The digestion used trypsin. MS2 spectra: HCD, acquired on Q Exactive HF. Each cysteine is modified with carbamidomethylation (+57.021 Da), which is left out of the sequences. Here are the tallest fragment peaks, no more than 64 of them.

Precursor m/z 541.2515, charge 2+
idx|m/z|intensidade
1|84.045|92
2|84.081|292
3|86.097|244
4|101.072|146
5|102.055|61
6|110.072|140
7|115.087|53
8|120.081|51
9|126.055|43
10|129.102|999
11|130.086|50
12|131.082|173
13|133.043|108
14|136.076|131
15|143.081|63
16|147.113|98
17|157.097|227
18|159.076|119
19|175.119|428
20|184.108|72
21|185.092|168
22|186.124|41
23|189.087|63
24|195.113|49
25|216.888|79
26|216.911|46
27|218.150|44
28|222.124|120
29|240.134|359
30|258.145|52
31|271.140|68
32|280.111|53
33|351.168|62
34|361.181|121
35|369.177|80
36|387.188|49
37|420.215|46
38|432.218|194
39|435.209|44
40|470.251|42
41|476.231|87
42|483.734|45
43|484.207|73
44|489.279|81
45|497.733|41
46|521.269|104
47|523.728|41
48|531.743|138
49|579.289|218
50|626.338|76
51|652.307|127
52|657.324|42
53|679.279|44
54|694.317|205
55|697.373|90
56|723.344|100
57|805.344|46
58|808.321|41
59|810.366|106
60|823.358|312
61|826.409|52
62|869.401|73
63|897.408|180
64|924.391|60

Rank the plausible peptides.
SPSSAMTSSAR [99%]

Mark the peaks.
y1: 175.119
a2: 157.097
y9: 897.408
b2: 185.092
y6: 652.307
y5: 521.269
y7: 723.344
y4: 420.215
y10(2+): 497.733
Probably co-isolated: EKEDFAADR (2+), giving b2 258.145, y3 361.181, b3 387.188, y4 432.218, y5 579.289, y6 694.317, y7 823.358